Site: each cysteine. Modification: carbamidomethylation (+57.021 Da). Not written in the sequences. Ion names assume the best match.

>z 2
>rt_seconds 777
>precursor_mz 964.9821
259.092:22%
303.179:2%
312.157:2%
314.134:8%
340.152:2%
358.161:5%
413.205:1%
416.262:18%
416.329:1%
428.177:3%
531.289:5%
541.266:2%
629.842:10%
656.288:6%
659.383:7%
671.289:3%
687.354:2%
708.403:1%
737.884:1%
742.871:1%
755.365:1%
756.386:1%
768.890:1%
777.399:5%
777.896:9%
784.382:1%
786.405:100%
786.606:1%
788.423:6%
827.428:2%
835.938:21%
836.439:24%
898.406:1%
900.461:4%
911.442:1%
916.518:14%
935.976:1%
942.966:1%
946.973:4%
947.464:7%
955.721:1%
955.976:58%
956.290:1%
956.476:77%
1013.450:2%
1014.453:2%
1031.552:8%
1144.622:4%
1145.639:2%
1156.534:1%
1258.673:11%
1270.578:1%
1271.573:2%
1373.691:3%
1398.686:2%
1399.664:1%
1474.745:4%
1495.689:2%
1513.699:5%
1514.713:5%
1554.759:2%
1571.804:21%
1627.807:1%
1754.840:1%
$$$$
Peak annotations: 303.179 y2 +QR | 416.262 y3 +I | 531.289 y4 +D | 659.383 y5 +K | 788.423 y6 +E | 916.518 y7 +K | 1031.552 y8 +D | 1144.622 y9 +L | 1258.673 y10 +N | 629.842 y10 2+ | 1373.691 y11 +D | 687.354 y11 2+ | 1474.745 y12 +T | 737.884 y12 2+ | 1571.804 y13 +P | 786.405 y13 2+ | 835.938 y14 2+ +V | 900.461 y15 2+ +E | 259.092 b2 +EE | 358.161 b3 +V | 671.289 b6 +PTD | 898.406 b8 +NL | 1013.450 b9 +D | 1270.578 b11 +KE | 1398.686 b12 +K | 1513.699 b13 +D | 1754.840 b15 +IQ | 777.399 y13-H2O 2+ | 777.896 y13-NH3 2+ | 827.428 y14-NH3 2+ | 340.152 b3-H2O | 1495.689 b13-H2O | 955.976 prec-H2O 2+ | 956.476 prec-NH3 2+ | 314.134 int PTD | 413.205 int VPTD | 428.177 int PTDN | 541.266 int PTDNL | 656.288 int PTDNLD | 836.439 y14 2+ 13C | 1014.453 b9 13C | 1271.573 b11 13C | 1514.713 b13 13C
Hits: {"EEVPTDNLDKEKDIQR": "99%"}
Precursor mass error: +0.5 ppm; Cleavages seen: 15 of 15; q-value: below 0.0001; Precursor neutral mass: 1927.950 Da; Residues whose order the peaks leave open: none

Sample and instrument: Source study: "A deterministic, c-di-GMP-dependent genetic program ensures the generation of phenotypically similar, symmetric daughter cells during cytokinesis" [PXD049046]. Sample from Myxococcus xanthus. The study asks how the diguanylate cyclase DmxA is recruited to the cell division site in Myxococcus xanthus and how its cytokinesis-timed c-di-GMP burst yields phenotypically similar daughter cells. Proximity labelling with miniTurbo-tagged baits (DmxA, FtsK) versus an sfGFP-miniTurbo control was used in cephalexin-treated cells to find divisome partners. Recorded for this sample: material: cells; treatment: biotin 100 µM and cephalexin 35 µg/ml; time: 4 h; medium: 1% CTT liquid medium; extract: streptavidin enrichment of biotinylated proteins, on-bead tryptic digest. The digestion used trypsin. The fragmentation method was HCD, and the measurements were made on Orbitrap Exploris 480.